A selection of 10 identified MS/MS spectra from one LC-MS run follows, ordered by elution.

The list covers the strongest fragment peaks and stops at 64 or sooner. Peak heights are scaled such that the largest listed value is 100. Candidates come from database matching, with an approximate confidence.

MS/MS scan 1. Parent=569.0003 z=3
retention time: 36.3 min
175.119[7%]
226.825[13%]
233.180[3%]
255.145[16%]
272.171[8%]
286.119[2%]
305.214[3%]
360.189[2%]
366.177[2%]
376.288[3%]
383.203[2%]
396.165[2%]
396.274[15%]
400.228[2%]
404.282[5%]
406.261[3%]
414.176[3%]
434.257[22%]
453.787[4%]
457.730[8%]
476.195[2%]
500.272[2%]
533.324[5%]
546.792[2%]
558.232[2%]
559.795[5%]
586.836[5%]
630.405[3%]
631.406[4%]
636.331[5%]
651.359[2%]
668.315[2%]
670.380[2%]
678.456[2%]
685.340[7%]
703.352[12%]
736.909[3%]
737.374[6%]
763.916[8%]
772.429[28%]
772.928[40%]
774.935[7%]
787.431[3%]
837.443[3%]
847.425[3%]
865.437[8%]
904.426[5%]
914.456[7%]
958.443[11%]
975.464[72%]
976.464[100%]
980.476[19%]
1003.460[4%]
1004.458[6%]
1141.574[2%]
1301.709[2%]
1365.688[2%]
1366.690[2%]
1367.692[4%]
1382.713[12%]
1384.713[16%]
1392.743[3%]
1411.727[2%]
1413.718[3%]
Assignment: [TMTpro]-VEHEDIAK[TMTpro]R
Confidence: strong, 90%
Monoisotopic mass: 1703.9816 Da
Precursor error: -1.5 ppm
Fragment assignments:
* 175.119 = y_1
* 678.456 = y_3
* 396.274 = y_4++
* 453.787 = y_5++
* 586.836 = y_7++
* 1301.709 = y_8
* 651.359 = y_8++
* 404.282 = b_1
* 533.324 = b_2
* 670.380 = b_3
* 914.456 = b_5
* 457.730 = b_5++
* 376.288 = a_1
* 305.214 = whole tag

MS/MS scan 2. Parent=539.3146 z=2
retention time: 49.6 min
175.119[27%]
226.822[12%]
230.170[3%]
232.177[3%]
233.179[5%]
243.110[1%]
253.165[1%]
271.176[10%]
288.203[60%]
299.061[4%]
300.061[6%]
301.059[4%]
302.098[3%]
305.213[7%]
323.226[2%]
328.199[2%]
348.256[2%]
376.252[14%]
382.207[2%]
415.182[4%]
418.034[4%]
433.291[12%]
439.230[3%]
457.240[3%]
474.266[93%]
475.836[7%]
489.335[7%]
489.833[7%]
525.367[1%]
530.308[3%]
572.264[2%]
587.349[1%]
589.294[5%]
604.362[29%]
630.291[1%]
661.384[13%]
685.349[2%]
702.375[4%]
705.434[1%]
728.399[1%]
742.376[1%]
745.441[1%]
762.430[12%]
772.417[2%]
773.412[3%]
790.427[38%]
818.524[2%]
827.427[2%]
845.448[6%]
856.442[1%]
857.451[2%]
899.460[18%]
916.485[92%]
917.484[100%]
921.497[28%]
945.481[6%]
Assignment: [TMTpro]-ALDGELR
Confidence: very strong, 99%
Monoisotopic mass: 1076.6151 Da
Precursor error: -0.4 ppm
Fragment assignments:
* 175.119 = y_1
* 288.203 = y_2
* 474.266 = y_4
* 589.294 = y_5
* 702.375 = y_6
* 376.252 = b_1
* 489.335 = b_2
* 604.362 = b_3
* 661.384 = b_4
* 790.427 = b_5
* 271.176 = y_2-NH3
* 457.240 = y_4-NH3
* 572.264 = y_5-NH3
* 685.349 = y_6-NH3
* 772.417 = b_5-H2O
* 348.256 = a_1
* 762.430 = a_5
* 530.308 = prec-H2O++
* 302.098 = internal DGE
* 415.182 = internal LDGE
* 305.213 = whole tag

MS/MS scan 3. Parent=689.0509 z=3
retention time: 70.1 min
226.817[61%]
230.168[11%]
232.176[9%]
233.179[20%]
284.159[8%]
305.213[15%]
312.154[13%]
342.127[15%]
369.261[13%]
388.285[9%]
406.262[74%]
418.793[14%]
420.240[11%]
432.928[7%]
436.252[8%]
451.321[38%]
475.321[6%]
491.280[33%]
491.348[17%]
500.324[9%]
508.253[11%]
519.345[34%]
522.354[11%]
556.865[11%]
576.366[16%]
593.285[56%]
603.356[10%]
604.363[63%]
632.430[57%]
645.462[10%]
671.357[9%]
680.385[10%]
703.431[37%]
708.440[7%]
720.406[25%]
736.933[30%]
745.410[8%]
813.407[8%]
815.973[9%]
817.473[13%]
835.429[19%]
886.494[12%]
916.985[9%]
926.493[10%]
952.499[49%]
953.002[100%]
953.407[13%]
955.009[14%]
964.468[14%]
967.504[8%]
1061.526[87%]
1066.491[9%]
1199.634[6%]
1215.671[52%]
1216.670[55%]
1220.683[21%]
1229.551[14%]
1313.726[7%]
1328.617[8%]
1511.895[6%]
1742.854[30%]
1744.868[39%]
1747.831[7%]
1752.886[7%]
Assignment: [TMTpro]-K[TMTpro]VYLSSADWMTR
Confidence: strong, 90%
Monoisotopic mass: 2064.1323 Da
Precursor error: -0.7 ppm
Fragment assignments:
* 593.285 = y_4
* 953.407 = y_8
* 1066.491 = y_9
* 1229.551 = y_10
* 1328.617 = y_11
* 369.261 = b_1++
* 418.793 = b_2++
* 500.324 = b_3++
* 556.865 = b_4++
* 736.933 = b_8++
* 305.213 = whole tag
Probably co-isolated: [TMTpro]-DAIVNSTPEDIVMTTR/3 at m/z 689.36, with y_4 508.253, b_4 703.431, y_6 720.406, b_5 817.473, y_7 835.429, y_8 964.468, y_9 1061.526

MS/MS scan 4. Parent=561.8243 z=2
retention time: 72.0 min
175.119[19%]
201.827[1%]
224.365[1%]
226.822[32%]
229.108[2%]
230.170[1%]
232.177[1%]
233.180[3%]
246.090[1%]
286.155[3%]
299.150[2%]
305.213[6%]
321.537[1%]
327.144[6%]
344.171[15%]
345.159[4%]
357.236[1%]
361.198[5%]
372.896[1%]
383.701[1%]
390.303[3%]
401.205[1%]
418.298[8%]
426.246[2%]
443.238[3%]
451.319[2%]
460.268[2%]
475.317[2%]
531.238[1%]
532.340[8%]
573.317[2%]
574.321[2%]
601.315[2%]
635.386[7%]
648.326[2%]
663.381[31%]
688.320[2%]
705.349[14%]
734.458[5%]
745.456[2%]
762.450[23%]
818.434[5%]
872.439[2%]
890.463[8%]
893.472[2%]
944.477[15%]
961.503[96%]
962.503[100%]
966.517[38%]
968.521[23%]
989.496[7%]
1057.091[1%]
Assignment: [TMTpro]-LGGMVWR
Confidence: very strong, 99%
Monoisotopic mass: 1121.6340 Da
Precursor error: +0.0 ppm
Fragment assignments:
* 175.119 = y_1
* 361.198 = y_2
* 460.268 = y_3
* 648.326 = y_5
* 705.349 = y_6
* 418.298 = b_1
* 475.317 = b_2
* 532.340 = b_3
* 663.381 = b_4
* 762.450 = b_5
* 344.171 = y_2-NH3
* 443.238 = y_3-NH3
* 688.320 = y_6-NH3
* 390.303 = a_1
* 635.386 = a_4
* 734.458 = a_5
* 246.090 = internal GGM
* 345.159 = internal GGMV
* 305.213 = whole tag

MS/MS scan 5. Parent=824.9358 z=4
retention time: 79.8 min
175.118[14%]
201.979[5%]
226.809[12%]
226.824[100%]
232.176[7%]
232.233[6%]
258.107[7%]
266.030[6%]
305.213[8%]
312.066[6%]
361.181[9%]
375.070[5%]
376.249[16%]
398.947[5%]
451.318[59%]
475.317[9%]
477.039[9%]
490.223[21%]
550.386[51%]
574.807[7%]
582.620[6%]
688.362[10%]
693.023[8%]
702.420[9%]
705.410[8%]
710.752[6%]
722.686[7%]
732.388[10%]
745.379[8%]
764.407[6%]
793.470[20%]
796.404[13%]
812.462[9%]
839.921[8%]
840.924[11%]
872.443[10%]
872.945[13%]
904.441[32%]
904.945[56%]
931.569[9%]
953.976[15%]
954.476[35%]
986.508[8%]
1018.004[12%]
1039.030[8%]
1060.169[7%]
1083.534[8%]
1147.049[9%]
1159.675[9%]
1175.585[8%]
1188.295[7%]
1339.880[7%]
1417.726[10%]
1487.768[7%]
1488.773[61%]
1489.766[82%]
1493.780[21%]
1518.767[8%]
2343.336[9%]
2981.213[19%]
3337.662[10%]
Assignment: [TMTpro]-TNREPVM[Oxidation]NLSESEVQEQLDNLVK[TMTpro]
Confidence: strong, 90%
Monoisotopic mass: 3295.7215 Da
Precursor error: -2.2 ppm
Fragment assignments:
* 451.318 = y_1
* 550.386 = y_2
* 574.807 = b_7++
* 688.362 = b_9++
* 796.404 = b_11++
* 839.921 = b_12++
* 904.441 = b_13++
* 953.976 = b_14++
* 1018.004 = b_15++
* 305.213 = whole tag
* 904.945 = b_13++ M+1
Probably co-isolated: [TMTpro]-AVETLILDEADR/2 at m/z 824.96, with y_1 175.118, y_3 361.181, b_2 475.317, y_4 490.223, b_4 705.410, b_6 931.569

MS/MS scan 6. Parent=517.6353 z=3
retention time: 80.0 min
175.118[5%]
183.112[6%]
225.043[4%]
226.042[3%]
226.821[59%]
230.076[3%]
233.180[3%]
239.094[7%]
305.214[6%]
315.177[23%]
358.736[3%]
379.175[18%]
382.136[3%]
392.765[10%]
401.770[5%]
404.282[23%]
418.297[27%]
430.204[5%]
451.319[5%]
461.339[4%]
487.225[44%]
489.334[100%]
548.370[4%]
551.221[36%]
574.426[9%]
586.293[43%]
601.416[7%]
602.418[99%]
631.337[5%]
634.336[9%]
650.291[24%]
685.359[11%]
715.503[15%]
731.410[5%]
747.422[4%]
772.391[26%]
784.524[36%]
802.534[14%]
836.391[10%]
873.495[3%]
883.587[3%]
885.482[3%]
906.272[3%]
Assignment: [TMTpro]-LAIISVVGDGM[Oxidation]R
Confidence: very strong, 99%
Monoisotopic mass: 1549.8823 Da
Precursor error: +1.2 ppm
Fragment assignments:
* 175.118 = y_1
* 379.175 = y_3
* 551.221 = y_5
* 650.291 = y_6
* 836.391 = y_8
* 418.297 = b_1
* 489.334 = b_2
* 602.418 = b_3
* 715.503 = b_4
* 802.534 = b_5
* 315.177 = y_3-CH4SO
* 430.204 = y_4-CH4SO
* 239.094 = y_4-NH3++
* 487.225 = y_5-CH4SO
* 586.293 = y_6-CH4SO
* 685.359 = y_7-CH4SO
* 772.391 = y_8-CH4SO
* 885.482 = y_9-CH4SO
* 784.524 = b_5-H2O
* 883.587 = b_6-H2O
* 461.339 = a_2
* 574.426 = a_3
* 230.076 = internal GDG
* 305.214 = whole tag

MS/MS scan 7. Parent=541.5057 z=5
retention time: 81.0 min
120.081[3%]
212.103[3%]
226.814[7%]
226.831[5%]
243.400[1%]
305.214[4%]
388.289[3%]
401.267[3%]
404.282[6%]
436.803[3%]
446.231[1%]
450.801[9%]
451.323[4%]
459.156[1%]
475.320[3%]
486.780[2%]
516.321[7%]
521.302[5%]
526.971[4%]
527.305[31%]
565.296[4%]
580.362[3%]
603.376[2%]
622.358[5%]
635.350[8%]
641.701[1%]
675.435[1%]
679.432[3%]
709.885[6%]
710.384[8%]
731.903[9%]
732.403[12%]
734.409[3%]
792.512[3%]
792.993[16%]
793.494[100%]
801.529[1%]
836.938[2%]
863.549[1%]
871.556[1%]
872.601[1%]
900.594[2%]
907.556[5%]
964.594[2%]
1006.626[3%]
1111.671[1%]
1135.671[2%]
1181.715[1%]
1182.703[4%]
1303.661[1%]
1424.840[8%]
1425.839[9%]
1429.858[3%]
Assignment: [TMTpro]-RGVLAVMPDMDK[TMTpro]FPYTVR
Confidence: strong, 90%
Monoisotopic mass: 2702.4897 Da
Precursor error: +0.9 ppm
Fragment assignments:
* 635.350 = y_5
* 836.938 = y_11++
* 801.529 = b_5
* 401.267 = b_5++
* 900.594 = b_6
* 450.801 = b_6++
* 516.321 = b_7++
* 622.358 = b_9++
* 1111.671 = b_8-NH3
* 872.601 = a_6
* 120.081 = Imm-F
* 305.214 = whole tag

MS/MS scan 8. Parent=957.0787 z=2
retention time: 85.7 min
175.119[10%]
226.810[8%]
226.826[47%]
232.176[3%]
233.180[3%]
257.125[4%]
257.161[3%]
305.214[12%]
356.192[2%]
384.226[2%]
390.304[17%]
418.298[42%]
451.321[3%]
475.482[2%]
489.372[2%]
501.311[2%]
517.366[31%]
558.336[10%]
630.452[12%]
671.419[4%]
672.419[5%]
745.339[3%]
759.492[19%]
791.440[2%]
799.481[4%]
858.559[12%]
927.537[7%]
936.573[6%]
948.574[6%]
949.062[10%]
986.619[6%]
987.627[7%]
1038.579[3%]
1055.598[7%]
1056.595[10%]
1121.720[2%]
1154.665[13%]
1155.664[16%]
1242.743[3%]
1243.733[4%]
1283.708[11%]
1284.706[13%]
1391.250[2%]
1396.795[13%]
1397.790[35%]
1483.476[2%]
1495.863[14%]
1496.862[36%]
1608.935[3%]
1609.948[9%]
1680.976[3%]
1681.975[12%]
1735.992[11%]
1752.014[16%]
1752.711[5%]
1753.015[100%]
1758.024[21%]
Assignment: [TMTpro]-LVLEVQQQLGGGIVR
Confidence: very strong, 99%
Monoisotopic mass: 1912.1430 Da
Precursor error: -0.1 ppm
Fragment assignments:
* 175.119 = y_1
* 501.311 = y_5
* 558.336 = y_6
* 671.419 = y_7
* 799.481 = y_8
* 927.537 = y_9
* 1055.598 = y_10
* 1154.665 = y_11
* 1283.708 = y_12
* 1396.795 = y_13
* 1495.863 = y_14
* 418.298 = b_1
* 517.366 = b_2
* 630.452 = b_3
* 759.492 = b_4
* 858.559 = b_5
* 986.619 = b_6
* 1242.743 = b_8
* 257.161 = y_2-NH3
* 1038.579 = y_10-NH3
* 390.304 = a_1
* 489.372 = a_2
* 948.574 = prec-NH3++
* 356.192 = internal VQQ
* 305.214 = whole tag
* 987.627 = b_6 M+1
* 1155.664 = y_11 M+1
* 1284.706 = y_12 M+1

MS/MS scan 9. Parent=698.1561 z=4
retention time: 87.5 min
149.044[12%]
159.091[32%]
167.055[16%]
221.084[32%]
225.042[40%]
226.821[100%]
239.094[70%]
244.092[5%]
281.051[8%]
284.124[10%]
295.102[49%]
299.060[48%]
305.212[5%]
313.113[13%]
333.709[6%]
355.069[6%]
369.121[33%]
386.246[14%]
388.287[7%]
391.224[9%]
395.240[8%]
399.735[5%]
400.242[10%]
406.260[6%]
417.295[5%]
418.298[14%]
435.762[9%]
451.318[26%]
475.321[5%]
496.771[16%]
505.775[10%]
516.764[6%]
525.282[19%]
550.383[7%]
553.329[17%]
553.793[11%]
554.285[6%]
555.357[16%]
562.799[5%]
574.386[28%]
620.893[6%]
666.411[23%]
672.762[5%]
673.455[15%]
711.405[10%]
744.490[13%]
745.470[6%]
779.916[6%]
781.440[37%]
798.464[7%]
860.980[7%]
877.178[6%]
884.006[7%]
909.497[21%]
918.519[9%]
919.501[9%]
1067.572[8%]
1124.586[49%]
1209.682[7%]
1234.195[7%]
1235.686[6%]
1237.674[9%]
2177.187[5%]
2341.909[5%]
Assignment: [TMTpro]-LGVVALDPDALSISGLHNYVK[TMTpro]
Confidence: strong, 90%
Monoisotopic mass: 2788.5984 Da
Precursor error: -1.1 ppm
Fragment assignments:
* 451.318 = y_1
* 550.383 = y_2
* 711.405 = y_10++
* 860.980 = y_13++
* 909.497 = y_14++
* 418.298 = b_1
* 475.321 = b_2
* 574.386 = b_3
* 673.455 = b_4
* 744.490 = b_5
* 305.212 = whole tag

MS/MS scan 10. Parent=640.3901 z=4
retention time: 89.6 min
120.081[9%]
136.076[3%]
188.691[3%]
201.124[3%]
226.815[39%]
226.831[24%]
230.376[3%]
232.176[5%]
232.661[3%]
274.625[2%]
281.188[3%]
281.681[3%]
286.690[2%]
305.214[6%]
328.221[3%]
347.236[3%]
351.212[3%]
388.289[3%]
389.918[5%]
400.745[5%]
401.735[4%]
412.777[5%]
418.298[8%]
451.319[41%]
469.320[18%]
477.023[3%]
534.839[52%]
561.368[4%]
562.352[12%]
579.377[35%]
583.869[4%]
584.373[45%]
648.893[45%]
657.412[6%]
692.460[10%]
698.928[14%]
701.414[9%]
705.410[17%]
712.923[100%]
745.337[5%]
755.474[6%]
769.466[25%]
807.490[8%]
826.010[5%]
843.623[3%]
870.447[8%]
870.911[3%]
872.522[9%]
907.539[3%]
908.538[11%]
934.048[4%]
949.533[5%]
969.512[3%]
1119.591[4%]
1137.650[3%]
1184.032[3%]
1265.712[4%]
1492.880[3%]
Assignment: [TMTpro]-SK[TMTpro]LMVEQILTDLQK[TMTpro]
Confidence: very strong, 99%
Monoisotopic mass: 2557.5335 Da
Precursor error: -0.9 ppm
Fragment assignments:
* 451.319 = y_1
* 579.377 = y_2
* 692.460 = y_3
* 807.490 = y_4
* 908.538 = y_5
* 412.777 = b_2++
* 469.320 = b_3++
* 534.839 = b_4++
* 584.373 = b_5++
* 648.893 = b_6++
* 712.923 = b_7++
* 769.466 = b_8++
* 826.010 = b_9++
* 934.048 = b_11++
* 561.368 = y_2-H2O
* 562.352 = y_2-NH3
* 281.681 = y_2-NH3++
* 328.221 = internal ILT
* 305.214 = whole tag

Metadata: The peptides come from proteins digested with trypsin. The instrument in this experiment was Orbitrap Fusion Lumos.